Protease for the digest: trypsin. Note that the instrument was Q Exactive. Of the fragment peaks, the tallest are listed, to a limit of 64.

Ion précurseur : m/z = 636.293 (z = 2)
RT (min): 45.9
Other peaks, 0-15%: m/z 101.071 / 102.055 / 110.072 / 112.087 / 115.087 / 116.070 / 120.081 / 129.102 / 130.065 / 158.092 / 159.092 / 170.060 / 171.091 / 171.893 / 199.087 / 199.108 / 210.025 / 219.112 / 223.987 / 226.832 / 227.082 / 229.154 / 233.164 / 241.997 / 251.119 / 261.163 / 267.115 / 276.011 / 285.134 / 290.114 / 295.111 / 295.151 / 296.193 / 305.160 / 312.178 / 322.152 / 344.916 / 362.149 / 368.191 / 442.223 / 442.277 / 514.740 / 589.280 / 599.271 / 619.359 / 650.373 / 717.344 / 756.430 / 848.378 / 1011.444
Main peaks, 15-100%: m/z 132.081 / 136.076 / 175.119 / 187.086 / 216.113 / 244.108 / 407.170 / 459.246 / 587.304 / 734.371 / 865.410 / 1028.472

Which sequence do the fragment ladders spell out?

The precursor appears at m/z 636.293 with charge 2+; its neutral mass is 1270.571 Da.

From a start of water plus a proton (19.018), the y ions read from the C-terminal end:
y1 175.119: +156.101 = R
y2 312.178: +137.059 = H
y3 459.246: +147.068 = F
y4 587.304: +128.058 = Q
y5 734.371: +147.067 = F
y6 865.410: +131.039 = M
y7 1028.472: +163.062 = Y
MH+ - last y ion: 243.11 = maybe D + K, or G + W; order not shown

b series (read from the N-terminus; start 1.007, a proton):
b2 244.108: +243.101 = maybe D + Q, or E + N, or G + W; order not shown
b3 407.170: +163.062 = Y

So far the sequence reads {243.101}YMFQFHR, with masses in place of the unread parts.

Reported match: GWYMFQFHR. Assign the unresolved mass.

GW weighs 243.101, for the gap of 243.101.
Whole peptide: calculated 1270.571 Da, measured 1270.571.

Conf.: near certain, 99%
Fragment matches:
175.119	y(1)
312.178	y(2)
459.246	y(3)
587.304	y(4)
734.371	y(5)
865.410	y(6)
1028.472	y(7)
514.740	y(7)++
244.108	b(2)
407.170	b(3)
158.092	y(1)-NH3
295.151	y(2)-NH3
442.223	y(3)-NH3
717.344	y(5)-NH3
848.378	y(6)-NH3
1011.444	y(7)-NH3
599.271	y(8)-NH3++
216.113	a(2)
267.115	internal-YM-CO
285.134	internal-FH
295.111	internal-YM
101.071	imm(Q)
110.072	imm(H)
112.087	imm(R-NH3)
120.081	imm(F)
136.076	imm(Y)
159.092	imm(W)